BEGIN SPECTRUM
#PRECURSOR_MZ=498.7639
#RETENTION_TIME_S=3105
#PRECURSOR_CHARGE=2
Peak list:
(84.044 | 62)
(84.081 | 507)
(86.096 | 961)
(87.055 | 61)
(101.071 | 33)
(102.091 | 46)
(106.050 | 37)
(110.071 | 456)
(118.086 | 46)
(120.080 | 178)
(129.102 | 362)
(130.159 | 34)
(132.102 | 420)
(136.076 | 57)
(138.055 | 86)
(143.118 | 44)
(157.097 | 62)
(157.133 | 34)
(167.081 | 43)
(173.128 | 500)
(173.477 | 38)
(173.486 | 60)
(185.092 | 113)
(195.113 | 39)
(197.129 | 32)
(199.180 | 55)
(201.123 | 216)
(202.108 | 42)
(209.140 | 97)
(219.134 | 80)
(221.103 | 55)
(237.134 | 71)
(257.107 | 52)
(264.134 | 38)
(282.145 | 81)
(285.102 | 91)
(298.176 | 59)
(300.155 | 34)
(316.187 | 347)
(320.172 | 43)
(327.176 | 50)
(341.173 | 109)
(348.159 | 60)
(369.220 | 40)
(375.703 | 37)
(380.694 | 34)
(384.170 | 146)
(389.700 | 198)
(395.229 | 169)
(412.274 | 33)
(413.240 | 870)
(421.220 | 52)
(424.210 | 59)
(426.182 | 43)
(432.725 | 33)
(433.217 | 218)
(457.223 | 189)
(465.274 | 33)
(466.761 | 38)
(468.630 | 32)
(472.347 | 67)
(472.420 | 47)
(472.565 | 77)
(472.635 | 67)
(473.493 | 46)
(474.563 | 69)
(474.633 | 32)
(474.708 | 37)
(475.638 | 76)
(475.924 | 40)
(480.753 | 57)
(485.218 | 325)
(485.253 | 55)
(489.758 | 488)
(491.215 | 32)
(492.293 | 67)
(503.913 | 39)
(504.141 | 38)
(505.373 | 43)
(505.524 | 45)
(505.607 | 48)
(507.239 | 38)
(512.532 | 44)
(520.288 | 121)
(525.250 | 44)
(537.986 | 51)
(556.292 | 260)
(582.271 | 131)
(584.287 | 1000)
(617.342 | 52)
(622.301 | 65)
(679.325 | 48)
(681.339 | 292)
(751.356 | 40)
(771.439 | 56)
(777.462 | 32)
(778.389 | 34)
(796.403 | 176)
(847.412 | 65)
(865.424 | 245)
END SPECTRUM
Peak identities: 132.102 = y1 +L, 219.134 = y2 +S, 316.187 = y3 +P, 413.240 = y4 +P, 796.403 = y7 +M(ox)HV, 201.123 = b2 +SL, 348.159 = b3 +M(ox), 485.218 = b4 +H, 584.287 = b5 +V, 681.339 = b6 +P, 341.173 = b6^2, 778.389 = b7 +P, 389.700 = b7^2, 865.424 = b8 +S, 433.217 = b8^2, 298.176 = y3-H2O, 395.229 = y4-H2O, 421.220 = b4-CH4SO, 520.288 = b5-CH4SO, 617.342 = b6-CH4SO, 380.694 = b7-H2O^2, 847.412 = b8-H2O, 424.210 = b8-H2O^2, 173.128 = a2, 457.223 = a4, 556.292 = a5, 466.761 = prec-CH4SO^2, 489.758 = prec-H2O^2, 157.097 = internal PS-CO, 167.081 = internal PS-H2O, 185.092 = internal PS, 195.113 = internal PP, 197.129 = internal VP, 209.140 = internal HV-CO, 237.134 = internal HV, 257.107 = internal M(ox)H-CO, 264.134 = internal PPS-H2O, 282.145 = internal PPS, 285.102 = internal M(ox)H, 384.170 = internal M(ox)HV, 86.096 = imm(L/I), 110.071 = imm(H)
Peptide candidates:
1. SLM(ox)HVPPSL: 99%
Modified residues: oxidation on M3 | Molecular formula: C44H73N11O13S | Error: +2.2 ppm | Explained intensity: 71% | Bonds covered: 7 of 8 | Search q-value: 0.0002 | Source protein: TIP41-like protein (TIPRL, O75663) | Taxon: Homo sapiens | Order not fixed by the main ion series: S1-L2

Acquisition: The analysed material came from Homo sapiens. The sample: run type: fraction series; strain: SK-N-MC expressing HLA-A*02:01; material: cells; health: Ewing sarcoma; treatment: interferon gamma; dose: 100 IU/mL; time: 24 h; extract: HLA class I peptides (bb7.2 immunoprecipitation); fraction: 1. Note that the peptides were measured with no protease digestion. The mass spectrometer used was Orbitrap Fusion, with HCD as the fragmentation method.